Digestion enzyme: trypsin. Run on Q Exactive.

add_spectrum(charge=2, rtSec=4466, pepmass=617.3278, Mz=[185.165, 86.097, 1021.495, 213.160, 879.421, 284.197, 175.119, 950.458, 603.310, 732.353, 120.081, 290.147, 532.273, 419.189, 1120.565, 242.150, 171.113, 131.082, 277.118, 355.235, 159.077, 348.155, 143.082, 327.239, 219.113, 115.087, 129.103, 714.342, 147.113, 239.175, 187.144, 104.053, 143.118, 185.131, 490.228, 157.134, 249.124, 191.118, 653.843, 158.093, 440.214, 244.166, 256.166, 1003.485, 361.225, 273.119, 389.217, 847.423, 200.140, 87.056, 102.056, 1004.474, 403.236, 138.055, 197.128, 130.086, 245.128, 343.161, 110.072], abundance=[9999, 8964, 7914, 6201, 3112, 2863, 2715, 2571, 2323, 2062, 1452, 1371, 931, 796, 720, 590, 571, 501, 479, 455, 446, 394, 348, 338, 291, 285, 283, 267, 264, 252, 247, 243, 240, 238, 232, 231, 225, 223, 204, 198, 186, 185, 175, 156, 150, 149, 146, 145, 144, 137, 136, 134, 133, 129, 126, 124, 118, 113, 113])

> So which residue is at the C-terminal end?
R (arginine).

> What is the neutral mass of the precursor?
The neutral mass is 1232.641 Da, from (m/z − 1.00728) × 2.

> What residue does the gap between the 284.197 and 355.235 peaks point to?
That is a gap of 71.038, so it matches alanine (A) (residue mass 71.037).

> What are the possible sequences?
IVAAFEALEDR [99%]

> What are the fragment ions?
86.097	imm L/I
102.056	imm E
115.087	int AA-CO
120.081	imm F
143.082	int AA
143.118	int VA-CO
158.093	y1-NH3
171.113	int VA
175.119	y1
185.165	a2
191.118	int AF-CO
213.160	b2
219.113	int AF
242.150	int VAA
249.124	int FE-CO
273.119	y2-NH3
277.118	int FE
284.197	b3
290.147	y2
327.239	a4
348.155	int AFE
355.235	b4
389.217	int VAAF
419.189	y3
440.214	y7++
532.273	y4
603.310	y5
714.342	y6-H2O
732.353	y6
879.421	y7
950.458	y8
1003.485	y9-H2O
1004.474	y9-NH3
1021.495	y9
1120.565	y10

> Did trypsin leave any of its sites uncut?
Zero missed sites.